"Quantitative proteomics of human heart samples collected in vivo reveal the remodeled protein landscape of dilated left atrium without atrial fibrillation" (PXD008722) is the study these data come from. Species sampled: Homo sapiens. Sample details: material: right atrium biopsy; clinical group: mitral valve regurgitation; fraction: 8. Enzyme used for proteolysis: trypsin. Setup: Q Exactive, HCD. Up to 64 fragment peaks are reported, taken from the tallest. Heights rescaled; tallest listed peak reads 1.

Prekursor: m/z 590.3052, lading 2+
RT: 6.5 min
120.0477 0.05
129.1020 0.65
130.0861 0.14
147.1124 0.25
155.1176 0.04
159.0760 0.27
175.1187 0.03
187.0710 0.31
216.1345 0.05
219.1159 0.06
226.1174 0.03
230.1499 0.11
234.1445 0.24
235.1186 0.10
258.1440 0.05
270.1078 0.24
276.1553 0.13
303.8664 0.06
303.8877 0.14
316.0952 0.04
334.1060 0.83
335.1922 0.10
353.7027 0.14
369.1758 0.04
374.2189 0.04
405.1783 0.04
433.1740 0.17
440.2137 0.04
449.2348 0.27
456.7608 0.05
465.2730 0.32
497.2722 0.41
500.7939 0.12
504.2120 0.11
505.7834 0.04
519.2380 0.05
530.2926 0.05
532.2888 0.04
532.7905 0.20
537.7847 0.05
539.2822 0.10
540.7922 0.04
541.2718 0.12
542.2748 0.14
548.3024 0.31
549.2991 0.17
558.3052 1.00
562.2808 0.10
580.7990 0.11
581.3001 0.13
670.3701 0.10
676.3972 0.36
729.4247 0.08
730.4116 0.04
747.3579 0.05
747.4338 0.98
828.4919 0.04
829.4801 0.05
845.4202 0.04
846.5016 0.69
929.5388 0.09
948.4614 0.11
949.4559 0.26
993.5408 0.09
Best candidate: DAM[+15.9949]VAKVNTSK
Estimated confidence: very strong
Formula: C48H86N14O18S | Calculated monoisotopic mass: 1178.5965 Da | Error: -0.6 ppm | Matched intensity: 78% | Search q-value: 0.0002 | Protein: Adenylate kinase isoenzyme 1 (AK1, P00568) | Location: 78-88 | Species: Homo sapiens | Neutral mass: 1178.596 Da | Stretches of unproven order: none
Fragment annotation: 558.3052 parent-CH4SO++, 747.4338 y7, 334.1060 b3, 846.5016 y8, 129.1020 y1-H2O, 497.2722 y9++, 676.3972 y6, 465.2730 y9-CH4SO++, 187.0710 b2, 548.3024 y5, 159.0760 a2, 449.2348 y4, 147.1124 y1, 234.1445 y2, 270.1078 b3-CH4SO, 532.7905 y10++, 433.1740 b4, 130.0861 y1-NH3, 581.3001 parent-H2O++, 500.7939 y10-CH4SO++, 504.2120 b5, 335.1922 y3, 993.5408 y9, 929.5388 y9-CH4SO, 729.4247 y7-H2O, 216.1345 y2-H2O, 530.2926 y5-H2O, 829.4801 y8-NH3, 440.2137 b5-CH4SO, 730.4116 y7-NH3, 369.1758 b4-CH4SO, 845.4202 b8, 828.4919 y8-H2O, 316.0952 b3-H2O, 374.2189 y7++, 405.1783 a4